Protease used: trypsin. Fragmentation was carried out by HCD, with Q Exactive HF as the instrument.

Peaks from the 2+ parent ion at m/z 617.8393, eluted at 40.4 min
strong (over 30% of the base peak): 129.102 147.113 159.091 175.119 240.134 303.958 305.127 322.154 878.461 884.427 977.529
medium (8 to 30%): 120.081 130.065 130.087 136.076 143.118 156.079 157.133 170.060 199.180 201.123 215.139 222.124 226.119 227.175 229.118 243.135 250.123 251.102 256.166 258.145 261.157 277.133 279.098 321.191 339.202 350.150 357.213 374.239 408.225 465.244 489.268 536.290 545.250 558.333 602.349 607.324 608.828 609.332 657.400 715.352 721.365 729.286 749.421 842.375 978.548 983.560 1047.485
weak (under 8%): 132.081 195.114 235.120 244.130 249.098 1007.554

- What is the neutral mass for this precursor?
  1233.664 Da [(m/z − 1.00728) × 2].

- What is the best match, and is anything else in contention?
  KDIEFLNDIK
Confidence: 98%

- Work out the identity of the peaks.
  129.102 y1-H2O; 878.461 y7; 147.113 y1; 357.213 b3; 749.421 y6; 120.081 F immonium; 339.202 b3-H2O; 489.268 y4; 602.349 y5; 609.332 p-NH3++; 130.087 y1-NH3; 226.119 b2-H2O; 608.828 p-H2O++; 244.130 b2

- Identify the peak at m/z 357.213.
  At m/z 357.213 the ion is b3, which denotes the first 3 residues (KDI), charge 1+.

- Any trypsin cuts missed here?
  n = 1; after K1.